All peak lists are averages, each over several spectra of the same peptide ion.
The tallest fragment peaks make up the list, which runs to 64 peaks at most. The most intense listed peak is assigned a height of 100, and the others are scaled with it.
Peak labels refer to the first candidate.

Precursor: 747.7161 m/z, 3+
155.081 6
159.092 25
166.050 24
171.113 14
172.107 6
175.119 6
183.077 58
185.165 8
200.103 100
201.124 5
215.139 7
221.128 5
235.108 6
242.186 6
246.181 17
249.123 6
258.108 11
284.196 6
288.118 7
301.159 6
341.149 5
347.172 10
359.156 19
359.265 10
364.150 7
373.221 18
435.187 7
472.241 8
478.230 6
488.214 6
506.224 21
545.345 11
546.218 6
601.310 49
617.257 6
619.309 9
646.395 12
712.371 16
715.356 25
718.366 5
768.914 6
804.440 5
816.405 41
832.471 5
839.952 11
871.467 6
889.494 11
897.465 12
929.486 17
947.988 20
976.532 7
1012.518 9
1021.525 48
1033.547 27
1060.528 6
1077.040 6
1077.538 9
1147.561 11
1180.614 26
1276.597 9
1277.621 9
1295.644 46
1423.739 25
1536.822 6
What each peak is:
mz,ion
159.092,immonium W
172.107,a2
183.077,b2-NH3
200.103,b2
221.128,internal FT-CO
242.186,internal IK
246.181,y2
249.123,internal FT
258.108,internal DAA
288.118,internal TDA
347.172,b3
359.156,internal TDAA
359.265,y3
364.150,internal FTD
435.187,internal FTDA
545.345,y4
546.218,b5-NH3
617.257,b6-NH3
646.395,y5
712.371,y12 2+
768.914,y13 2+
804.440,y14 2+
832.471,y6
839.952,y15 2+
889.494,y7
897.465,y16 2+
947.988,y17 2+
976.532,y8
1012.518,y18-H2O 2+
1021.525,y18 2+
1033.547,y9
1077.040,y19-NH3 2+
1077.538,y19-NH3 2+ isotope
1180.614,y10
1277.621,y11-H2O
1295.644,y11
1423.739,y12
1536.822,y13
Call: AQFTDAAIKN(deam)FGSGWTWLVK
Chance of being right: 99%
Molecular formula: C106H153N25O29; Monoisotopic mass: 2240.1266 Da; Protein match: Superoxide dismutase [Fe] (sodB, P0AGD3); Location: 109-128; Organism: Escherichia coli

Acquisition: The sample under study is from Escherichia coli. Acquired with HCD fragmentation.